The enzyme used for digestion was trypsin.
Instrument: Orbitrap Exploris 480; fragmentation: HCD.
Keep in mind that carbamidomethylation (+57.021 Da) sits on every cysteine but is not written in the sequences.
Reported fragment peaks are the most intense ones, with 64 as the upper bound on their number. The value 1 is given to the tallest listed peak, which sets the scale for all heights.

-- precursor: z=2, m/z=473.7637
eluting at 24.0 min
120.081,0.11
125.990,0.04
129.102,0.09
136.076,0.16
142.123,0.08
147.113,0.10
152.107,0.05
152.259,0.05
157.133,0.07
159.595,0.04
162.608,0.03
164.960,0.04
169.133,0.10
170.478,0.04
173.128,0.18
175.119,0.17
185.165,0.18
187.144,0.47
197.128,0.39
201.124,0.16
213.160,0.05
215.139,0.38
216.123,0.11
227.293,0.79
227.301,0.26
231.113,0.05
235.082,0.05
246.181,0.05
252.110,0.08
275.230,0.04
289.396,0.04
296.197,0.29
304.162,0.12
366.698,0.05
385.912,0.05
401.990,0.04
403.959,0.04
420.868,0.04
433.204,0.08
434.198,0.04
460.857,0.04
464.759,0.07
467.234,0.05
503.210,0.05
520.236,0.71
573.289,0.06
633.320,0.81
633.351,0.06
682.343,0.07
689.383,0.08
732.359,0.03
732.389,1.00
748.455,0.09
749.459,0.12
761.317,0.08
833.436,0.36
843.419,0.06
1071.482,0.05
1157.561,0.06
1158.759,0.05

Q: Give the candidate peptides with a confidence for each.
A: LTVLSEER - 99%

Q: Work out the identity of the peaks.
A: y1 +R (175.119); y2 +E (304.162); y3 +E (433.204); y4 +S (520.236); y5 +L (633.320); y6 +V (732.389); y6^2+ (366.698); y7 +T (833.436); b2 +LT (215.139); y4-NH3 (503.210); y4-NH3^2+ (252.110); b2-H2O (197.128); b3-H2O (296.197); a2 (187.144); p-H2O^2+ (464.759); int TV-CO (173.128); int VL-CO (185.165); int TV (201.124); int VL (213.160)

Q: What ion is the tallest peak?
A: The signal at m/z 732.389 corresponds to y6, namely the last 6 residues (VLSEER), charge 1+.

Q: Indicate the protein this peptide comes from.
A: Spectrin alpha chain, non-erythrocytic 1 (SPTAN1, Q13813), residues 442 to 449.